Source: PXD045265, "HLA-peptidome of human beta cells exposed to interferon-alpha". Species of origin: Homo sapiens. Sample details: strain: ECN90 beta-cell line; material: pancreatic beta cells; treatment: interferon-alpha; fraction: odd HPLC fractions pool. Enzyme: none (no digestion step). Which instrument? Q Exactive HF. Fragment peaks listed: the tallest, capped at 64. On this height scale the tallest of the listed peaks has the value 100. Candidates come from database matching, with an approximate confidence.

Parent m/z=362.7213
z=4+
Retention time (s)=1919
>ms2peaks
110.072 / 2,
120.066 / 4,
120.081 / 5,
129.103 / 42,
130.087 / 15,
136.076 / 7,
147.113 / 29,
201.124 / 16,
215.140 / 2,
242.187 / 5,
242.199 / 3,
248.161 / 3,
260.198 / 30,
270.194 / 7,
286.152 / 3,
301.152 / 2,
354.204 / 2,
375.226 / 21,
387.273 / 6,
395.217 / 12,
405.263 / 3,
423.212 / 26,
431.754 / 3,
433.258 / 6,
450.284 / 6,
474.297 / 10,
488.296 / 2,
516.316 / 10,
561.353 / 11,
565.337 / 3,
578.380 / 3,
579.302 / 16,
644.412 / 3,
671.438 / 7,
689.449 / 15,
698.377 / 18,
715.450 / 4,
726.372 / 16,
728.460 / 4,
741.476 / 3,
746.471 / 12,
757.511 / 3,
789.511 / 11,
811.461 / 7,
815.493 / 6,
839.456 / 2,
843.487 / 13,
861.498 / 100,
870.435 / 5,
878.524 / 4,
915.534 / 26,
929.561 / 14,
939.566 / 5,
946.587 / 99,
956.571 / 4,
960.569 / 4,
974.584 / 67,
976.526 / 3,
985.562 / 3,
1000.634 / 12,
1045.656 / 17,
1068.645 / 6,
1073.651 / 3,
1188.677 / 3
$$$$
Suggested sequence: RIYKKGDIVDIK
Confidence: 99%
Could also be: n/a
Modifications: none | Calculated monoisotopic mass: 1446.8558 Da | Error: +0.2 ppm | Cleavages seen: 10 of 11 | Measured neutral mass: 1446.856 Da | Order not shown by the fragments: R1-I2
Peak annotations:
mz,ion
147.113,y1
260.198,y2
375.226,y3
474.297,y4
270.194,b2
433.258,b3
561.353,b4
689.449,b5
746.471,b6
861.498,b7
974.584,b8
1073.651,b9
1188.677,b10
129.103,y1-H2O
130.087,y1-NH3
242.187,y2-H2O
671.438,b5-H2O
728.460,b6-H2O
843.487,b7-H2O
956.571,b8-H2O
242.199,a2
405.263,a3
946.587,a8
1045.656,a9
301.152,KGD internal
136.076,Y immonium